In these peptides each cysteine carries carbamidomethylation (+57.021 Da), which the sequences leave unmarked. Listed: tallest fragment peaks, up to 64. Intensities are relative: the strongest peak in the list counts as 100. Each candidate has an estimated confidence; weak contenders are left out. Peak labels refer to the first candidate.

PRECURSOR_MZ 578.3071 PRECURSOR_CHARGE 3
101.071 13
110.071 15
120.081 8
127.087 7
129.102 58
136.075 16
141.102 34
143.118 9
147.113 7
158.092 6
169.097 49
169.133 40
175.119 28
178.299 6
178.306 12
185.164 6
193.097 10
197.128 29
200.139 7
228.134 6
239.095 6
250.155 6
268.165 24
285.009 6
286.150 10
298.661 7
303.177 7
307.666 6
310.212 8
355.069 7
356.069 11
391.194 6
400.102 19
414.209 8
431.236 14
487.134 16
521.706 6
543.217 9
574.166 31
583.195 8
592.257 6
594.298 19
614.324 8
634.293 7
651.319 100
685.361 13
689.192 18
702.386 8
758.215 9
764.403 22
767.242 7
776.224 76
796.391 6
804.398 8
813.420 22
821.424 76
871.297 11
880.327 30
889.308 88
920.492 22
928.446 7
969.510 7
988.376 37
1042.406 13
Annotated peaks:
m/z 651.319: y5
m/z 821.424: y7
m/z 141.102: b3-H2O 2+
m/z 175.119: y1
m/z 813.420: b8
m/z 920.492: y8
m/z 764.403: y6
m/z 594.298: y4
m/z 136.075: imm Y
m/z 431.236: y3
m/z 101.071: imm Q
m/z 685.361: b7
m/z 286.150: y2-NH3
m/z 614.324: b6
m/z 414.209: y3-NH3
m/z 804.398: y7-NH3
m/z 200.139: b2
m/z 969.510: b10
m/z 634.293: y5-NH3
m/z 298.661: b6-H2O 2+
m/z 303.177: y2
m/z 796.391: b8-NH3
m/z 158.092: y1-NH3
m/z 228.134: internal-GLG
m/z 391.194: internal-GLGY
m/z 307.666: b6 2+
Top hit: AKVNNSAQVGLGYQQR
Reliability: firm
Modifications: none; Theoretical neutral mass: 1731.9016 Da; Precursor error: -1.2 ppm; Intensity explained: 40%; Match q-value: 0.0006; Protein: Voltage-dependent anion-selective channel protein 3 (O3P69_020226, A0AAW0TLF0); Residues: 234-249; Neutral mass: 1731.899 Da; Residues whose order the peaks leave open: A1-K2, V3-S6

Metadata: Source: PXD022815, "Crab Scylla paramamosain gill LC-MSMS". Material from Scylla paramamosain was analysed. Enzyme: trypsin. Instrument = Orbitrap Fusion Lumos; fragmentation = HCD.